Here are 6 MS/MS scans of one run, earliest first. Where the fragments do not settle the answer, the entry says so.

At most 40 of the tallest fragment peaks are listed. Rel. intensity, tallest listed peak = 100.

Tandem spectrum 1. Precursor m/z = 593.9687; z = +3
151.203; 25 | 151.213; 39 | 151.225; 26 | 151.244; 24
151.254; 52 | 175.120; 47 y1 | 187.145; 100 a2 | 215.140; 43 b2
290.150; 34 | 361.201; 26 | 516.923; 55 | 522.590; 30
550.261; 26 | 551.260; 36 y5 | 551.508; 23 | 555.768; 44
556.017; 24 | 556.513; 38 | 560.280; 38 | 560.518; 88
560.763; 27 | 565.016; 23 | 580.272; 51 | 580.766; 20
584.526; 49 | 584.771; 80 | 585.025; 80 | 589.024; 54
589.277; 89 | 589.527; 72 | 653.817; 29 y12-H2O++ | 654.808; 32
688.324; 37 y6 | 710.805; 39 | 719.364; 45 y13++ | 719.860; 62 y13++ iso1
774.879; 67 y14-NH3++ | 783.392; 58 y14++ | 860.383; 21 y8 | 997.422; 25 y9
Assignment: TLQIQKAHGDHMASSR, probability 0.90
Modified residues: none | Monoisotopic mass: 1778.8846 Da | Precursor neutral mass: 1778.884 Da | Stretches of unproven order: T1-L2, I4-A7, G9-D10, M12-S15

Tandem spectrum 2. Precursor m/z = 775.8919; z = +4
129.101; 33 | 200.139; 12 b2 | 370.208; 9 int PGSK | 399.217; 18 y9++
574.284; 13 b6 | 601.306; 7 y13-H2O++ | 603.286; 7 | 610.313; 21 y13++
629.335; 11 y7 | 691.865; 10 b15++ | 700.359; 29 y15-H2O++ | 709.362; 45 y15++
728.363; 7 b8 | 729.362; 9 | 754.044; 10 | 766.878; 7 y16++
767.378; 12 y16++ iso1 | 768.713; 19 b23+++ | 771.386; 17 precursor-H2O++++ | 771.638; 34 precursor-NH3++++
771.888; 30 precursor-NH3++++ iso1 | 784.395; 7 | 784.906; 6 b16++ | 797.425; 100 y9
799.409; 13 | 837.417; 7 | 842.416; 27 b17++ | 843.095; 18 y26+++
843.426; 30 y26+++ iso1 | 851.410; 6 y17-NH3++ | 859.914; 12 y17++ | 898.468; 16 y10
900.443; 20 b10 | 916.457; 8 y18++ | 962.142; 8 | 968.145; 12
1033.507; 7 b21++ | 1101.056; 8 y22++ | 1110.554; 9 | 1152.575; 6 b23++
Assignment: AKGSETPGATPGSKIWDPTPSHTPAGAATPGR, probability 0.90
Modified residues: none | Monoisotopic mass: 3099.5374 Da | Precursor neutral mass: 3099.538 Da | Stretches of unproven order: A1-K2, G3-T6, P7-G8, A9-T10, P11-K14, P18-T19, P20-S21, P24-A25, G26-R32

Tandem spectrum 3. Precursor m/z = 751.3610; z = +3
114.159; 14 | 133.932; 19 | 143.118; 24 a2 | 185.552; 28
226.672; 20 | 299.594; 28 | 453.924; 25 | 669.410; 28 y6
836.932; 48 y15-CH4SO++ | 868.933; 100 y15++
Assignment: AVC[+57.0215]GQPGM[+15.9949]PRDPWDLPVGQR, probability 0.60
Precursor neutral mass: 2251.061 Da

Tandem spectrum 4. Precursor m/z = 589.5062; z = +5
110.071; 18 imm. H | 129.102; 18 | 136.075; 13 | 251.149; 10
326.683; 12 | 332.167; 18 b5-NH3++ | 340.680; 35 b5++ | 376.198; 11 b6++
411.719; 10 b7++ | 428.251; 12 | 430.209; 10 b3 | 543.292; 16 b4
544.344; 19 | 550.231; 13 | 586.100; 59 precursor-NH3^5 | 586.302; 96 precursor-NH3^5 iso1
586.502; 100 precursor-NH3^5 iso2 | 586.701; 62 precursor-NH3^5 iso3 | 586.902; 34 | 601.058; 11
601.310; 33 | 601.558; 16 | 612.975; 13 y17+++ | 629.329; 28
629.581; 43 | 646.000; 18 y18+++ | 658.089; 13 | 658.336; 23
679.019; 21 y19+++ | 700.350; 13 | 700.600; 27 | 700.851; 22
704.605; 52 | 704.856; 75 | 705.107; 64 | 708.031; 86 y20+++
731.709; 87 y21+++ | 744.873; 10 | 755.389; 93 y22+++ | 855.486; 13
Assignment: KWDLHAASVVC[+57.0215]RELGFGSAREALSGAR, probability 0.90
Modified residues: carbamidomethylation on C11 | Monoisotopic mass: 2942.4933 Da | Precursor neutral mass: 2942.495 Da | Stretches of unproven order: K1-D3, C11-R27

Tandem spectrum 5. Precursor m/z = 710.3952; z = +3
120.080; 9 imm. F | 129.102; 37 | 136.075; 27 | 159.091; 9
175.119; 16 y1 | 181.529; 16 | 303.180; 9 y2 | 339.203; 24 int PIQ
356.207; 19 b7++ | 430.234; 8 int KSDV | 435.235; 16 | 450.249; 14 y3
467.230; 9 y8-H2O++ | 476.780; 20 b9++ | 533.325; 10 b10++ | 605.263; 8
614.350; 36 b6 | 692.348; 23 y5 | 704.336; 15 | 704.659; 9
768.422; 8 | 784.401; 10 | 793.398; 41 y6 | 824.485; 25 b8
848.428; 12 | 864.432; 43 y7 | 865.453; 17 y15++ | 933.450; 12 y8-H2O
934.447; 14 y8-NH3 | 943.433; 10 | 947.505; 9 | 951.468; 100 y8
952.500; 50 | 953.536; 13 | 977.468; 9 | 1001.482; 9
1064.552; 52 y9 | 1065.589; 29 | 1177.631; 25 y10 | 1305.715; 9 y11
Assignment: LAKSDVPIQLLSATNQFQR, probability 0.99
Modified residues: none | Monoisotopic mass: 2128.1641 Da | Precursor neutral mass: 2128.164 Da | Stretches of unproven order: L1-S4, D5-V6, N15-Q16

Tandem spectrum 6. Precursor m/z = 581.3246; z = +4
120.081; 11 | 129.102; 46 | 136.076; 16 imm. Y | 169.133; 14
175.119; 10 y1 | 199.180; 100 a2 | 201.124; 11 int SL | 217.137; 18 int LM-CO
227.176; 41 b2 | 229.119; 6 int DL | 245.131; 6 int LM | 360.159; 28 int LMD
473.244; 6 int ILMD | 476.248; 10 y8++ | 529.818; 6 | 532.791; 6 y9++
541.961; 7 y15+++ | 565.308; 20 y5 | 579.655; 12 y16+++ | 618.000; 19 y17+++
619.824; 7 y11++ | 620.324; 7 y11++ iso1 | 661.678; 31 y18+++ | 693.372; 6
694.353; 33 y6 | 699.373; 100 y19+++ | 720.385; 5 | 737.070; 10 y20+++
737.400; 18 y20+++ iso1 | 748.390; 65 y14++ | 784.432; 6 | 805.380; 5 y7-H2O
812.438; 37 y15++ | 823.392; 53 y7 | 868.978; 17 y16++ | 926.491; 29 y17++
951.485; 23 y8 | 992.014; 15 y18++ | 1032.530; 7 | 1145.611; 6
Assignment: LILMDLKGSLSSLKEEGGLYR, probability 0.99
Modified residues: none | Monoisotopic mass: 2321.2665 Da | Precursor neutral mass: 2321.269 Da | Stretches of unproven order: G8-L10, G17-Y20

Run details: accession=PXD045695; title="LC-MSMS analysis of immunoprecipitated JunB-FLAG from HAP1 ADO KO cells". The sample originates from Homo sapiens. Experimental condition: strain: HAP1; material: cells; genotype: ADO knockout, transfected with JUNB-FLAG plasmid; health: chronic myelogenous leukemia derived cell line; treatment: non-targeting control siRNA; dose: 25 nM siRNA; medium: IMDM; extract: JUNB-FLAG immunoprecipitation (Flag-Trap), Arg-C digest. Acquisition: HCD on Orbitrap Eclipse.